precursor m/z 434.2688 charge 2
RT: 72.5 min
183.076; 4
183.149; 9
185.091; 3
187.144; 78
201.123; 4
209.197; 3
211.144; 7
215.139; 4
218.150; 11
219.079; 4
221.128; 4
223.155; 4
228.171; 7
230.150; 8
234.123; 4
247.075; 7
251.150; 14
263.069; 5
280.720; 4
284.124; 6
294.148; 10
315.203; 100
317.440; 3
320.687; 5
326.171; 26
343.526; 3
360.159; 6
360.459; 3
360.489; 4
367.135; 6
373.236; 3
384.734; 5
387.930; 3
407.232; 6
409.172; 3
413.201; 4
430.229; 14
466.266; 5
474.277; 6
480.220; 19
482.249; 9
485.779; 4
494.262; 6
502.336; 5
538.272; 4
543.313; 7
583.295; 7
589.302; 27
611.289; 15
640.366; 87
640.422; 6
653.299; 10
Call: VKPLDPAK
Chance of being right: 0.99
Modifications: none
Calculated mass: 866.5226 Da
Mass error: +0.6 ppm
Matched intensity: 47%
Bonds covered: 6 of 7
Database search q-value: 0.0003
From protein: Bacteriochlorophyll a protein (fmoA, Q46393)
Location: 55-62
Precursor neutral mass: 866.523 Da
Marked peaks: y2-NH3 = 201.123; b2-NH3 = 211.144; y2 = 218.150; b2 = 228.171; internal DPA = 284.124; y3 = 315.203; y6++ = 320.687; internal PLD = 326.171; y7++ = 384.734; y4-NH3 = 413.201; y4 = 430.229; internal PLDPA = 494.262; y5 = 543.313; y6 = 640.366

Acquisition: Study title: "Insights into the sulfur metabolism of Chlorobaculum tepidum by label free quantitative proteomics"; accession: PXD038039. Sample from Chlorobaculum tepidum TLS. Conditions of this sample: material: whole cell lysate; time: 20 hours post incubation. Digested with trypsin. Fragmentation was done with HCD.